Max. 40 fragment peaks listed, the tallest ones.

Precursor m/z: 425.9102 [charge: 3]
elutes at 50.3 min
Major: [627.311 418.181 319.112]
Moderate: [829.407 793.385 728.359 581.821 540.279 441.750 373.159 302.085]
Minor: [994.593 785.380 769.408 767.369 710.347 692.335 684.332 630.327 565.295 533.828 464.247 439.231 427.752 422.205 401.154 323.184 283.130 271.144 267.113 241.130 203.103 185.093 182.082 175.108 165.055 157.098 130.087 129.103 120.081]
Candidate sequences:
1. LSRTPGNRIVY [90%]
PTMs: none
Formula: C56H94N18O16
Precursor mass error: -0.6 ppm
Bond coverage: 3 of 10
Source protein: Large ribosomal subunit protein eL34 (RPL34, P49207)
Protein's organism: Homo sapiens
Measured neutral mass: 1274.709 Da
Order not shown by the fragments: S2-R8, I9-V10
Fragment annotation: 441.750 -> b8++, 581.821 -> y10++, 182.082 -> y1+

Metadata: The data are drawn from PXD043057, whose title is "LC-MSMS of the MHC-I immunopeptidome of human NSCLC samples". The sample was obtained from Homo sapiens. Recorded for this sample: material: lung tumor tissue; clinical group: non-small cell lung carcinoma; extract: MHC class I immunoprecipitation (W6/32), eluted peptides. Data were acquired on peptides that had not been treated with a protease. Spectrometer: orbitrap.